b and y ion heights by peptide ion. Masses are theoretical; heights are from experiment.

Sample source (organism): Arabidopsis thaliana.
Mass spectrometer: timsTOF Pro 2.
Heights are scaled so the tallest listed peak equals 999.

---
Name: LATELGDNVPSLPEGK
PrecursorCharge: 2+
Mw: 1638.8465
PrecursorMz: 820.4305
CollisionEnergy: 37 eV
m_z: [1436.727, 1354.685, 1210.631, 1112.558, 1097.547, 1055.537, 1010.515, 940.510, 913.463, 826.467, 814.394, 727.398, 630.346, 543.314, 528.303, 430.230, 415.219, 333.177]
abundance: [234, 360, 316, 411, 360, 373, 253, 259, 677, 449, 619, 974, 898, 417, 430, 917, 531, 999]
annotation: ["b_14", "y_13", "b_12", "y_11", "b_11", "y_10", "b_10", "y_9", "b_9", "y_8", "b_8", "y_7", "y_6", "y_5", "b_5", "y_4", "b_4", "y_3"]

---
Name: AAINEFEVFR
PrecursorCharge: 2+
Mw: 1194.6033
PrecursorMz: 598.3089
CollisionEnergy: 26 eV
m_z: [940.452, 826.409, 697.367, 550.298, 322.187]
abundance: [609, 410, 506, 534, 999]
annotation: ["y_7", "y_6", "y_5", "y_4", "y_2"]

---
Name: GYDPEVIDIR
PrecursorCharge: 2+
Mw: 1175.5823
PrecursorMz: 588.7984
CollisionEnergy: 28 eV
m_z: [956.505, 841.478, 774.367, 744.425, 661.283, 615.382, 516.314, 403.230, 336.119, 288.203]
abundance: [561, 999, 482, 625, 246, 551, 472, 344, 507, 246]
annotation: ["y_8", "y_7", "b_7", "y_6", "b_6", "y_5", "y_4", "y_3", "b_3", "y_2"]

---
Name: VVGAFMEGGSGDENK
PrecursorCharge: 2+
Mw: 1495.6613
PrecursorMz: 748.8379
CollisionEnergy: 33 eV
m_z: [1298.532, 1170.473, 1023.405, 992.451, 892.364, 763.322, 649.279, 605.312, 505.225, 474.271, 256.166]
abundance: [745, 300, 569, 922, 277, 999, 92, 699, 799, 953, 676]
annotation: ["y_13", "y_11", "y_10", "b_11", "y_9", "y_8", "y_6", "b_6", "y_4", "b_5", "b_3"]

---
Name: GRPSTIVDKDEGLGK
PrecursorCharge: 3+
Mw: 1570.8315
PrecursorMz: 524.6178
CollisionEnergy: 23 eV
m_z: [960.500, 861.431, 826.442, 746.404, 711.415, 618.309, 612.346, 535.285, 499.262, 374.240, 373.706]
abundance: [690, 682, 674, 420, 706, 484, 793, 991, 484, 587, 999]
annotation: ["y_9", "y_8", "b_8", "y_7", "b_7", "y_6", "b_6", "b_10^2", "b_5", "y_4", "y_7^2"]

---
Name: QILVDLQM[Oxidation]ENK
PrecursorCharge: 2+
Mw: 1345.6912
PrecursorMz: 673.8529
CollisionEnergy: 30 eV
m_z: [1105.556, 992.472, 893.403, 778.376, 665.292, 569.329, 537.234, 454.302, 355.234]
abundance: [475, 481, 617, 598, 432, 598, 672, 345, 999]
annotation: ["y_9", "y_8", "y_7", "y_6", "y_5", "b_5", "y_4", "b_4", "b_3"]

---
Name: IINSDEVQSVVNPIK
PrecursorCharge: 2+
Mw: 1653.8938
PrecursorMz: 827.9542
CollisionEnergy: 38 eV
m_z: [1428.733, 1314.690, 1298.659, 1227.658, 1184.616, 1112.631, 1085.547, 986.479, 983.588, 899.447, 884.520, 771.388, 756.461, 672.320, 669.429, 570.361, 543.277, 471.293, 428.250, 357.250, 341.218]
abundance: [553, 422, 678, 339, 850, 274, 351, 761, 357, 488, 999, 226, 553, 410, 779, 404, 886, 826, 309, 928, 714]
annotation: ["y_13", "y_12", "b_12", "y_11", "b_11", "y_10", "b_10", "b_9", "y_9", "b_8", "y_8", "b_7", "y_7", "b_6", "y_6", "y_5", "b_5", "y_4", "b_4", "y_3", "b_3"]

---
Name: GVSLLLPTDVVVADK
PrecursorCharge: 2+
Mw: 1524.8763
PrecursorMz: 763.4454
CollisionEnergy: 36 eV
m_z: [1169.678, 1056.594, 943.509, 846.457, 680.434, 583.381, 470.297, 432.245, 357.213, 262.140, 244.129]
abundance: [144, 652, 999, 520, 670, 808, 759, 610, 772, 508, 915]
annotation: ["y_11", "y_10", "y_9", "y_8", "b_7", "b_6", "b_5", "y_4", "b_4", "y_2", "b_3"]

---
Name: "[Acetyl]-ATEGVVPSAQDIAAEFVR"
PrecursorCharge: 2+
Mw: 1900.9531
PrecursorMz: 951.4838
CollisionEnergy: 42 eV
m_z: [1402.733, 1303.664, 1206.611, 920.484, 805.457, 696.356, 692.373, 621.336, 599.304, 500.235, 401.167]
abundance: [459, 107, 347, 449, 576, 245, 362, 423, 535, 999, 428]
annotation: ["y_13", "y_12", "y_11", "y_8", "y_7", "b_7", "y_6", "y_5", "b_6", "b_5", "b_4"]

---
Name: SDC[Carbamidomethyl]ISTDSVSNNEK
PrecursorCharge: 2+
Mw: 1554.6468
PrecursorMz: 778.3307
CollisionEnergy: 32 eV
m_z: [1193.564, 1080.480, 993.448, 892.401, 866.320, 777.374, 690.342, 591.273, 563.213, 504.241, 476.181, 363.097]
abundance: [331, 999, 577, 471, 676, 520, 816, 633, 570, 302, 514, 401]
annotation: ["y_11", "y_10", "y_9", "y_8", "b_8", "y_7", "y_6", "y_5", "b_5", "y_4", "b_4", "b_3"]

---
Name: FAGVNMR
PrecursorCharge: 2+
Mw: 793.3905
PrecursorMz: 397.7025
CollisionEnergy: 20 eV
m_z: [647.329, 576.292, 519.271, 420.202, 219.113]
abundance: [741, 999, 400, 209, 357]
annotation: ["y_6", "y_5", "y_4", "y_3", "b_2"]

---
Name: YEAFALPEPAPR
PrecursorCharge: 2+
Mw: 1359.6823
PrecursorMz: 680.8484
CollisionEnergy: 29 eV
m_z: [1068.584, 997.547, 850.478, 792.393, 779.441, 695.340, 666.357, 582.256, 569.304, 511.219, 364.150, 293.113]
abundance: [813, 313, 574, 485, 693, 634, 656, 999, 373, 462, 865, 745]
annotation: ["y_10", "y_9", "y_8", "b_7", "y_7", "b_6", "y_6", "b_5", "y_5", "b_4", "b_3", "b_2"]

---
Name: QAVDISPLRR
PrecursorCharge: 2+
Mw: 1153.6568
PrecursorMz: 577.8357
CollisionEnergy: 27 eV
m_z: [955.568, 856.500, 741.473, 628.389, 541.357, 331.220, 299.171]
abundance: [631, 727, 671, 623, 576, 999, 767]
annotation: ["y_8", "y_7", "y_6", "y_5", "y_4", "y_2", "b_3"]

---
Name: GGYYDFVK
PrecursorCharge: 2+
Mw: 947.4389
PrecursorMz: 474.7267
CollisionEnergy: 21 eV
m_z: [891.425, 834.403, 671.340, 508.277, 393.250]
abundance: [200, 833, 999, 982, 624]
annotation: ["y_7", "y_6", "y_5", "y_4", "y_3"]